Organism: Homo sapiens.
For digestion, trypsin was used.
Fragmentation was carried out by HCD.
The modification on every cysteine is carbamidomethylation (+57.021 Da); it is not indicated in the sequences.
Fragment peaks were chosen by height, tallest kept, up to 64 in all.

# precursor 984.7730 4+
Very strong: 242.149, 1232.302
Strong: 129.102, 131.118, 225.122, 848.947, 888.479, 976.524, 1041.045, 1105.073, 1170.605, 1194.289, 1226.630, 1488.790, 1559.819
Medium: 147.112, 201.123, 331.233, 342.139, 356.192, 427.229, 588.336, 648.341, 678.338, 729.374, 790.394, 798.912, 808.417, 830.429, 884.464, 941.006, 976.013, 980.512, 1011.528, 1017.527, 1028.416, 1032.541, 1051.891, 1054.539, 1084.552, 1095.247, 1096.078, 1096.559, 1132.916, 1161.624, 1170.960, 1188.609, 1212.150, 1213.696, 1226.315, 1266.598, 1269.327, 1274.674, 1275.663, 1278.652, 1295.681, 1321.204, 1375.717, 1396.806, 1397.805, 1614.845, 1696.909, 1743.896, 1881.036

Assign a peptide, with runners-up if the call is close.
LQNALNEQRVEFATLQEALAHALTEKEGKDQELAK, probability 99%

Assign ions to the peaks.
y1 +K: 147.11
y3 +LA: 331.23
y5 +QE: 588.34
y8 +GKD: 888.48
y9 +E: 1017.53
y11 +EK: 1274.67
y12 +T: 1375.72
y13 +L: 1488.79
y14 +A: 1559.82
y15 +H: 1696.91
y15++: 848.95
y16++ +A: 884.46
y17++ +L: 941.01
y18++ +A: 976.52
y19++ +E: 1041.05
y20++ +Q: 1105.07
y21++ +L: 1161.62
y22++ +T: 1212.15
y22+++: 808.42
y24++ +FA: 1321.20
y28+++: 1051.89
y30+++ +NE: 1132.92
y31+++ +L: 1170.61
y32+++ +A: 1194.29
y33+++ +N: 1232.30
b2 +LQ: 242.15
b3 +N: 356.19
b4 +A: 427.23
b11: 1295.68
b11++: 648.34
b14 +FAT: 1614.85
y1-H2O: 129.10
y2-NH3: 201.12
y19-NH3++: 1032.54
y20-H2O++: 1096.08
y20-NH3++: 1096.56
b2-NH3: 225.12
b11-NH3: 1278.65
b14-H2O++: 798.91
precursor-NH3++++: 980.51

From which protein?
Nuclear mitotic apparatus protein 1 (NUMA1, Q14980), residues 1034 to 1068.

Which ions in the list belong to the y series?
y1, y3, y5, y8, y9, y11, y12, y13, y14, y15, y16, y17, y18, y19, y20, y21, y22, y24, y28, y30, y31, y32 and y33.

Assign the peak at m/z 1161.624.
Assignment for m/z 1161.624: y21++, i.e. the last 21 residues (LQEALAHALTEKEGKDQELAK), charge 2+.

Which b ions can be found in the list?
b2, b3, b4, b11 and b14.